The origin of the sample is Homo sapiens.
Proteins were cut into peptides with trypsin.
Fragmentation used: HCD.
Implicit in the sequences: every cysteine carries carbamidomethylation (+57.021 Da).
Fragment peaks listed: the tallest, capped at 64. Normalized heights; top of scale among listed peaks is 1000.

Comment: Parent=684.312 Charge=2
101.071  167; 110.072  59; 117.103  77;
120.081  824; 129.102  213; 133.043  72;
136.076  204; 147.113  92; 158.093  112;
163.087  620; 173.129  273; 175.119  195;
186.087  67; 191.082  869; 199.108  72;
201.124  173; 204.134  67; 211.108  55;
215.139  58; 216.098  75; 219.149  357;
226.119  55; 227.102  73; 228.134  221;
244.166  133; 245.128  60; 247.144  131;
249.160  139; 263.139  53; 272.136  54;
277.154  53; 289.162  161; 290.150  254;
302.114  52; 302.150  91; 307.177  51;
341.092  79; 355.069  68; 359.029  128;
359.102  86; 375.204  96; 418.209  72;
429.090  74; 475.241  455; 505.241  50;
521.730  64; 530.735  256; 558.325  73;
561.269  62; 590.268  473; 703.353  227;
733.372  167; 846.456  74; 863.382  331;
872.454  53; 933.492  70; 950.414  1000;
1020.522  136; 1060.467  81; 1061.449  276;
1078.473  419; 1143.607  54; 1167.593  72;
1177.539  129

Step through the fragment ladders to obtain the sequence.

Precursor: m/z 684.312; charge: 2+; neutral mass: 1366.609 Da.

y series, read from the C-terminus, starting from water plus a proton (19.018):
y1 175.119: +156.101 = R
y2 289.162: +114.043 = N
y3 475.241: +186.079 = W
y4 590.268: +115.027 = D
y5 703.353: +113.085 = L/I
y6 863.382: +160.029 = C(+57.02)
y7 950.414: +87.032 = S
y8 1078.473: +128.059 = Q
y9 1177.539: +99.066 = V
From the last y ion to the whole peptide (MH+): 190.08 = F with the terminal +43.01

b ladder (N-terminus first), start = proton (1.007):
b1 191.082: +190.075 = F with the terminal +43.01
b2 290.150: +99.068 = V
b3 418.209: +128.059 = Q
b4 505.241: +87.032 = S

This spectrum was matched to [Carbamyl]-FVQSCIDWNR, which has a computed mass of 1366.609 Da. The ladders do not distinguish L from I.

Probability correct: 99%
Interpreted peaks: 950.41 y7 | 191.08 b1 | 120.08 imm(F) | 163.09 a1 | 590.27 y4 | 475.24 y3 | 1078.47 y8 | 863.38 y6 | 1061.45 b8-H2O | 530.74 y8-H2O++ | 290.15 b2 | 703.35 y5 | 228.13 internal VQ | 175.12 y1 | 101.07 imm(Q) | 289.16 y2 | 1177.54 y9 | 158.09 y1-NH3 | 1060.47 y8-H2O | 216.10 internal QS | 133.04 imm(C(cam)) | 418.21 b3 | 272.14 b2-H2O | 302.11 internal DW | 505.24 b4